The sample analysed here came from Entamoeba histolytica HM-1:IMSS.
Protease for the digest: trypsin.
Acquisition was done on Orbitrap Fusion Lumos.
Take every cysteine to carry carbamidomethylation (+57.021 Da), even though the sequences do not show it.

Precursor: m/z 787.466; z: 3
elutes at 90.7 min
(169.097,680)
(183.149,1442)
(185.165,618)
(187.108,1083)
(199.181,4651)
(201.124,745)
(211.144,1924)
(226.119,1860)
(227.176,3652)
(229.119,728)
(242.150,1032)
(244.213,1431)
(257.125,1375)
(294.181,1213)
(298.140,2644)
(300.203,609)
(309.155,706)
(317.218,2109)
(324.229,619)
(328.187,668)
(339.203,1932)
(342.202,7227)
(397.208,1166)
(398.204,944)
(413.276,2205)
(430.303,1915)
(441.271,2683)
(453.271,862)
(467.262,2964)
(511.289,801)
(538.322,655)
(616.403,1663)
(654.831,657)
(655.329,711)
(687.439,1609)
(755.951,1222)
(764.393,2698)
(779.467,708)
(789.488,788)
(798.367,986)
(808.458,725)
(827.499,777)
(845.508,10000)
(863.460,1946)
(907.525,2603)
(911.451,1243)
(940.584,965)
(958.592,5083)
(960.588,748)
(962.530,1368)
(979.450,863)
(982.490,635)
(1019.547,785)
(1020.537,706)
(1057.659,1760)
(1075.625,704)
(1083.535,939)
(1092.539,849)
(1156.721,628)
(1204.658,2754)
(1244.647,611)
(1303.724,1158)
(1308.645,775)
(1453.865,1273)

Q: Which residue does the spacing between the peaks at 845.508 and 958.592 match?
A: Gap 113.084: leucine or isoleucine (L/I), residue mass 113.084.

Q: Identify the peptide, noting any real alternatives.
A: LIDVPIQQPAEVVLGTASVLGIK
Estimated probability: 99%

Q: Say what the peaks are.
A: {"169.097": "PA internal", "183.149": "PI-28 internal", "187.108": "SV internal", "199.181": "a2", "201.124": "ID-28 internal", "211.144": "PI internal", "226.119": "QP internal", "227.176": "b2", "229.119": "ID internal", "242.150": "IQ internal", "257.125": "QQ internal", "298.140": "PAE internal", "317.218": "y3", "328.187": "IDV internal", "339.203": "PIQ internal", "342.202": "b3", "397.208": "PAEV internal", "413.276": "y4-17", "430.303": "y4", "441.271": "b4", "467.262": "PIQQ internal", "538.322": "b5", "616.403": "y6", "687.439": "y7", "779.467": "b7", "827.499": "y9-18", "845.508": "y9", "907.525": "b8", "940.584": "y10-18", "958.592": "y10", "1057.659": "y11", "1075.625": "b10", "1156.721": "y12", "1204.658": "b11", "1303.724": "b12", "1453.865": "y15"}
Probable co-eluting peptide: LLADWPLLEPQTAIEM[+15.9949]LDFK (3+, m/z 787.08): y2 294.181, y6 798.367, y7 911.451, y8 982.490, y9 1083.535, y11 1308.645